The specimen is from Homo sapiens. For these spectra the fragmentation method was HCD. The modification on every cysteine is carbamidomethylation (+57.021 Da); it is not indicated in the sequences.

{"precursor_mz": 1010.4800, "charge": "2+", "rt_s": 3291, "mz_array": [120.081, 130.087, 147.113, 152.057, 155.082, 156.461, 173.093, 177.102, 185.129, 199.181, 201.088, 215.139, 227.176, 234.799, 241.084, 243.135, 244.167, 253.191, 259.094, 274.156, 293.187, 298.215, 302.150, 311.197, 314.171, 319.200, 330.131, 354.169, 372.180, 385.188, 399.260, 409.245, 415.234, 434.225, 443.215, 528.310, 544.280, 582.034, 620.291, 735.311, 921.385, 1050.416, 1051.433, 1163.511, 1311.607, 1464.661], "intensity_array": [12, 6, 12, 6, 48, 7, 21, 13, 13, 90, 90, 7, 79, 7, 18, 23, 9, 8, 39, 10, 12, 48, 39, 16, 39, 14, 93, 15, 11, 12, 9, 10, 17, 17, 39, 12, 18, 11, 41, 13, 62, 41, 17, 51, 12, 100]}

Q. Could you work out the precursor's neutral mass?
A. The expression (m/z − 1.00728) × 2 evaluates to 2018.945 Da.

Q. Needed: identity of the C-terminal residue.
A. K = lysine.

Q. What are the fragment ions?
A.
y1 +K 147.113
y3 +TA 319.200
y4 +D 434.225
y6 +GE 620.291
y7 +D 735.311
y9 +GE 921.385
y10 +E 1050.416
y11 +L 1163.511
y14 +PGF 1464.661
b2 +LL 227.176
b3 +A 298.215
y1-17 130.087
b4-18 409.245
a2 199.181
internal PG 155.082
internal TA 173.093
internal LA 185.129
internal AE 201.088
internal LE-28 215.139
internal EE-18 241.084
internal LE 243.135
internal EE 259.094
internal PGF 302.150
internal LAE 314.171
internal AEE 330.131
internal PGFL 415.234
internal LAEE 443.215
internal PGFLE 544.280
imm(F) 120.081

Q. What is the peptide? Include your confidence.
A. LLAEEPGFLEGEDGEDTAK
Confidence in the match: very strong
Other possibilities: nothing close